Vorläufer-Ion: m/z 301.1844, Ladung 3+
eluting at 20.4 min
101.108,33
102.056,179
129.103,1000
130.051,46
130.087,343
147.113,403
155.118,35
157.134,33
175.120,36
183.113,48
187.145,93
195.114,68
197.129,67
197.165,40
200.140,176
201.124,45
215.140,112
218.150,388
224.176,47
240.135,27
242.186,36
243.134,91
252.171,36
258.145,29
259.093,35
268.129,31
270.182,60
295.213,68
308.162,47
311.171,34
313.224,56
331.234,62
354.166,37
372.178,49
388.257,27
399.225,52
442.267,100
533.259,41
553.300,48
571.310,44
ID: AKLEEIAK
Match probability: 90%
Also possible: KIEEALAK, 5%
More than one peptide fits the precursor and some of the fragments.
Mods: none; Formula: C40H72N10O13; Monoisotopic mass: 900.5280 Da; Mass error: +3.7 ppm; Explained intensity: 80%; Bond coverage: 6 of 7; Stretches of unproven order: A1-K2
Annotated peaks (top candidate):
101.108,33 Imm-K
102.056,179 Imm-E
129.103,1000 y1-H2O
130.051,46 none
130.087,343 y1-NH3
147.113,403 y1
155.118,35 none
157.134,33 none
175.120,36 none
183.113,48 b2-NH3
187.145,93 none
195.114,68 none
197.129,67 none
197.165,40 none
200.140,176 b2
201.124,45 y2-NH3
215.140,112 internal LE-CO
218.150,388 y2
224.176,47 none
240.135,27 none
242.186,36 internal KL
243.134,91 internal LE
252.171,36 none
258.145,29 none
259.093,35 internal EE
268.129,31 none
270.182,60 none
295.213,68 b3-H2O
308.162,47 none
311.171,34 none
313.224,56 b3
331.234,62 y3
354.166,37 internal LEE-H2O
372.178,49 internal LEE
388.257,27 none
399.225,52 none
442.267,100 b4
533.259,41 none
553.300,48 b5-H2O
571.310,44 b5

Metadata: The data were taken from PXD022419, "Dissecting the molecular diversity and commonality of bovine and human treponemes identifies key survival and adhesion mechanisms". Conditions of this sample: material: cell pellet. Digest: trypsin. The experiment used Q Exactive as its mass spectrometer.